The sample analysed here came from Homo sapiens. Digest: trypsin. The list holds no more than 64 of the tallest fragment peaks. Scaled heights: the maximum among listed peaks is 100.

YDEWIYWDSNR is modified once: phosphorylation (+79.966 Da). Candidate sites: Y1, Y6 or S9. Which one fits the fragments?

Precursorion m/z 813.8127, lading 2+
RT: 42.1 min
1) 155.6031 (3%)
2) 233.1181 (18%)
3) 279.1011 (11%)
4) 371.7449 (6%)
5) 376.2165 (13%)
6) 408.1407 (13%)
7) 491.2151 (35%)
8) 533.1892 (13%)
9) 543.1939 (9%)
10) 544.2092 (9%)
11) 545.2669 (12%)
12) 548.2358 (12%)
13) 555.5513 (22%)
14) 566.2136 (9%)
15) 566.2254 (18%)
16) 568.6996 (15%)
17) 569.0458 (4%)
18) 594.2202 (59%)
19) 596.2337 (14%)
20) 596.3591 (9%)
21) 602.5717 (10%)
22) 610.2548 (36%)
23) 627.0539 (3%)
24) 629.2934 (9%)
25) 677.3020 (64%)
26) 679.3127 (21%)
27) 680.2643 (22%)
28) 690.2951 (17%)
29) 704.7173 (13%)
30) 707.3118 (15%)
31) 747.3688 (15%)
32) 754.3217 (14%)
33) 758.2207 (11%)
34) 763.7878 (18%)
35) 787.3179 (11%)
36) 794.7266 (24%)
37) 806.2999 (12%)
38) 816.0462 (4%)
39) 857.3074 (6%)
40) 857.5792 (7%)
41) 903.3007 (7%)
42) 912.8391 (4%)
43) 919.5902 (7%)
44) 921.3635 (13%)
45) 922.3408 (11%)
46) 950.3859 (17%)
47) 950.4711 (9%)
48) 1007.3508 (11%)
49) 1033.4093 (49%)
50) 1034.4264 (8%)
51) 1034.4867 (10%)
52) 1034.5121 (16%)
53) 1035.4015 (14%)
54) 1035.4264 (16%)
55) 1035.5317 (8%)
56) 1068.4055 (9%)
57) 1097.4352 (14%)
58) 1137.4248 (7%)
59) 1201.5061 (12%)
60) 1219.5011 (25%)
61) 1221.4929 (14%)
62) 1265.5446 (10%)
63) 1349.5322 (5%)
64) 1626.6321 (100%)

The modification resides on Y6; written in full, YDEWIY[Phospho]WDSNR. Fits Y6, not S9: y4 at 491.2151 and y5 at 677.3020. Evidence: b4 at 594.2202, y8^2 at 610.2548 and y7 at 1033.4093. Fits Y6. Does not fit Y1.

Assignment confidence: 0.99
Fragment assignments: y4 (491.2151); y5 (677.3020); y7 (1033.4093); y8 (1219.5011); y8^2 (610.2548); b2 (279.1011); b3 (408.1407); b4 (594.2202); b5 (707.3118); y6-17 (903.3007); y8-18 (1201.5061); a4 (566.2254); a5 (679.3127); precursor (1626.6321)